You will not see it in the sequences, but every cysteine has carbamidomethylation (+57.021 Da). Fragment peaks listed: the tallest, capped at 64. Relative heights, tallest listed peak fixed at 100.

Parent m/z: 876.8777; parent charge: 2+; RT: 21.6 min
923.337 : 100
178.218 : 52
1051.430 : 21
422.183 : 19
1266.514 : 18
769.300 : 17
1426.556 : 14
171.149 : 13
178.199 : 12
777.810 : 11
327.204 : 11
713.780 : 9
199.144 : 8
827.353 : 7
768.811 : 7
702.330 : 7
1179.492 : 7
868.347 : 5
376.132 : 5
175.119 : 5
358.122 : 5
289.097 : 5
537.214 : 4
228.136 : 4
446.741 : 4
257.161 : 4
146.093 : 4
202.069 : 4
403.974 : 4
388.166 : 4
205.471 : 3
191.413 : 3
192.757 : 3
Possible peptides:
1. VVQCSQKPCEDSCR, confident
Mods: only the fixed ones | Molecular formula: C67H113N23O26S3 | Theoretical neutral mass: 1751.7389 Da | Share of listed intensity explained: 75% | Bond coverage: 9 of 13 | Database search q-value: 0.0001 | From protein: von Willebrand factor (VWF, A0A1D5R0L5) | Species: Macaca mulatta | Precursor neutral mass: 1751.741 Da
Matched peaks: y7 (923.34), y8 (1051.43), y3 (422.18), y10 (1266.51), y12-17^2 (769.30), y11 (1426.56), a2 (171.15), y12^2 (777.81), b3 (327.20), y11^2 (713.78), b2 (199.14), y12-18^2 (768.81), b6 (702.33), y9 (1179.49), int(QCS) (376.13), y1 (175.12), int(QCS-18) (358.12), int(QC) (289.10), y4 (537.21), int(VQ) (228.14), int(QK) (257.16), int(VQC) (388.17)

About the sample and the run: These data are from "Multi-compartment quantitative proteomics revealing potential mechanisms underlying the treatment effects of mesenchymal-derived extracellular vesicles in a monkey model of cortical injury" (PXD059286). Species of origin: Macaca mulatta. Experimental condition: material: depleted plasma; health: cortical injury of primary motor cortex; time: 14 days after injury (before second infusion). The digest was prepared with trypsin. Instrument: Orbitrap Fusion Lumos (fragmentation by HCD).